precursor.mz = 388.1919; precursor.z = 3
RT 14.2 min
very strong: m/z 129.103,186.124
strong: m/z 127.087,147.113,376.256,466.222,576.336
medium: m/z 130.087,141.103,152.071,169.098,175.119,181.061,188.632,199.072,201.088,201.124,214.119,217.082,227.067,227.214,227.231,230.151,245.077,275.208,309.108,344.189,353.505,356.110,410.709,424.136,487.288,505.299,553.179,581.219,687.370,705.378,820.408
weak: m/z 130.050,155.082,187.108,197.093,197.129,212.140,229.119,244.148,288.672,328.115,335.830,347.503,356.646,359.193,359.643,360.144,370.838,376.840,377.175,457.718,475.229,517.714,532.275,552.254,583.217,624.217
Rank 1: NVEDEAETKK
How sure: 99%
Elemental formula: C47H79N13O21; Calculated mass: 1161.5513 Da; Matched intensity: 63%; Bond coverage: 8 of 9; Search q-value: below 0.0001; Protein match: Paralemmin 1b isoform X1 (palm1b, A0AC58GIN9); Organism: Danio rerio; Precursor neutral mass: 1161.554 Da; Residues the ladder does not order: N1-V2
Interpreted peaks:
- 147.113: y1 +K
- 275.208: y2 +K
- 376.256: y3 +T
- 188.632: y3^2
- 505.299: y4 +E
- 576.336: y5 +A
- 288.672: y5^2
- 705.378: y6 +E
- 820.408: y7 +D
- 410.709: y7^2
- 475.229: y8^2 +E
- 214.119: b2 +NV
- 129.103: y1-H2O
- 130.087: y1-NH3
- 487.288: y4-H2O
- 244.148: y4-H2O^2
- 687.370: y6-H2O
- 344.189: y6-H2O^2
- 466.222: y8-H2O^2
- 197.093: b2-NH3
- 186.124: a2
- 201.088: int(EA)
- 201.124: int(VE-CO)
- 212.140: int(TK-H2O)
- 217.082: int(ED-CO)
- 227.067: int(ED-H2O)
- 229.119: int(VE)
- 230.151: int(TK)
- 245.077: int(ED)
- 359.193: int(ETK)

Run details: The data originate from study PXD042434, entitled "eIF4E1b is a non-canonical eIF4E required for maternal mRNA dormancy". The sample under study is from Danio rerio. Digested with trypsin. Fragmentation: HCD.